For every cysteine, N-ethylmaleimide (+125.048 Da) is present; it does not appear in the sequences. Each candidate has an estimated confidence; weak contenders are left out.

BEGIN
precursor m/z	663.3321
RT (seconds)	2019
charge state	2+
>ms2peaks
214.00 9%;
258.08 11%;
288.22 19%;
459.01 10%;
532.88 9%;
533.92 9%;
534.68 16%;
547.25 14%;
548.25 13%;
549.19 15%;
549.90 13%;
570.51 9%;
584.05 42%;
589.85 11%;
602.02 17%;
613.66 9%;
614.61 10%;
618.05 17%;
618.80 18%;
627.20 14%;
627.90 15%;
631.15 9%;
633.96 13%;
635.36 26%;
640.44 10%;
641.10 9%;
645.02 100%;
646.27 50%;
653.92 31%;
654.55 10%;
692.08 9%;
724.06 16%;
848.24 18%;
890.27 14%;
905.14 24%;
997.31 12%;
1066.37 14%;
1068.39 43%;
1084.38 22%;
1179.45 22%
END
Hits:
* SAVYGDVSSAELK - secure, 99%
Modifications: none
Chemical formula: C57H92N14O22
Calculated mass: 1324.6511 Da
Precursor mass error: -1.1 ppm
Explained intensity: 33%
Backbone bonds with an ion: 7 of 12
Precursor neutral mass: 1324.650 Da
Stretches of unproven order: S1-A2, G5-V7, S9-E11
Fragment ions:
* 547.25 = y5
* 905.14 = y9
* 1068.39 = y10
* 534.68 = y10(2+)
* 584.05 = y11(2+)
* 258.08 = b3
* 692.08 = b7
* 1066.37 = b11
* 1179.45 = b12
* 848.24 = y8 or b9-H2O
* 653.92 = precursor-H2O(2+)

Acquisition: Proteins were subjected to digestion with trypsin. Fragmentation: CID; instrument: Orbitrap Fusion Lumos. Fragment masses are of low resolution, good to about 0.5 m/z.